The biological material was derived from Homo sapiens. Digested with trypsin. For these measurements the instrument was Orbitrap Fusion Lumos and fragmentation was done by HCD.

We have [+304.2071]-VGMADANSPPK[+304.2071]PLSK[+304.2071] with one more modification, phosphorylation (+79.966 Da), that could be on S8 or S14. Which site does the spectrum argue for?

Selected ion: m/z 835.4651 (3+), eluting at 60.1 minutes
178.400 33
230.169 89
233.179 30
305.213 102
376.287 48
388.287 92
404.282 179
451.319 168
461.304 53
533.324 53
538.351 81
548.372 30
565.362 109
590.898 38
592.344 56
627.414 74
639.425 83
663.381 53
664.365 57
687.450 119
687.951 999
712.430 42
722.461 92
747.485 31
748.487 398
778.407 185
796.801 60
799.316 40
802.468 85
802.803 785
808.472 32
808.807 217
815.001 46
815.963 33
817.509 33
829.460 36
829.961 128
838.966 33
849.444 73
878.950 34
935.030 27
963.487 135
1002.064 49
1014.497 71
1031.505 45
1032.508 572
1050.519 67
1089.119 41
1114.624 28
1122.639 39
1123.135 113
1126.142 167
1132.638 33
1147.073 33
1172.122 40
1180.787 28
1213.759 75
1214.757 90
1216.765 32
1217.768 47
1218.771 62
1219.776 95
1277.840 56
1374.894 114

Judged by y7²⁺ at 687.951, y4 at 748.487 and y7 at 1374.894, the fit is to S8 and not to S14. The modification is assigned to S8: [+304.2071]-VGMADANS[+79.9663]PPK[+304.2071]PLSK[+304.2071].

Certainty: 99%
Peak identities:
451.32 y1
538.35 y2
748.49 y4
1180.79 y5
590.90 y5²⁺
1277.84 y6
639.43 y6²⁺
1374.89 y7
687.95 y7²⁺
404.28 b1
461.30 b2
592.34 b3
663.38 b4
778.41 b5
849.44 b6
963.49 b7
878.95 b11²⁺
722.46 y8-H3PO4²⁺
815.00 y10-H3PO4²⁺
1002.06 y14-H3PO4²⁺
1032.51 b8-H3PO4
829.96 b11-H3PO4²⁺
935.03 b13-H3PO4²⁺
376.29 a1
802.80 parent-H3PO4³⁺
829.46 parent-H2O³⁺
627.41 internal PPK[+304.2071]
305.21 intact tag